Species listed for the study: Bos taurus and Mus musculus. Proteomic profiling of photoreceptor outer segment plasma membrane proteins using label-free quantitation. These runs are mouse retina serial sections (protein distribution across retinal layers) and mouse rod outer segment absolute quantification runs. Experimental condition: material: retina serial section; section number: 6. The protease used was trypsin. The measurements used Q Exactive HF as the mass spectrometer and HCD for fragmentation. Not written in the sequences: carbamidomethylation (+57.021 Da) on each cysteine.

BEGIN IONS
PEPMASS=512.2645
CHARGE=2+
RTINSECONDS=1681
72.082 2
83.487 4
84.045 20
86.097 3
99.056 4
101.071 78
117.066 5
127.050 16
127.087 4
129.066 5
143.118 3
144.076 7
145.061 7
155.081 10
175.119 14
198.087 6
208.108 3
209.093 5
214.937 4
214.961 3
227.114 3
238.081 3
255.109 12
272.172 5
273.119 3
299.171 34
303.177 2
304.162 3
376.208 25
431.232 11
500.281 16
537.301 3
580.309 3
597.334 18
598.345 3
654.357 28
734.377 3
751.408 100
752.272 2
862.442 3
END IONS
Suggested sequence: GSQPGPPVER, 0.99
Mods: none
Chemical formula: C43H70N14O15
Calculated monoisotopic mass: 1022.5145 Da
Mass error: -0.1 ppm
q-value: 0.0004
From protein: Band 4.1-like protein 2 (Epb41l2, O70318)
Protein positions: 45-54
Taxon: Mus musculus
Order taken from the database: G1-S2, P7-V8
Peak labels:
Imm-V 72.082
Imm-E-H2O 84.045
Imm-Q 101.071
a2 117.066
b2-H2O 127.050
int. PG-CO 127.087
b2 145.061
int. PG 155.081
y1 175.119
b3-H2O 255.109
b3 273.119
y5 2+ 299.171
y2 304.162
y7 2+ 376.208
y8-H2O 2+ 431.232
y4 500.281
y5-NH3 580.309
y5 597.334
y6 654.357
y7-NH3 734.377
y7 751.408
y8-NH3 862.442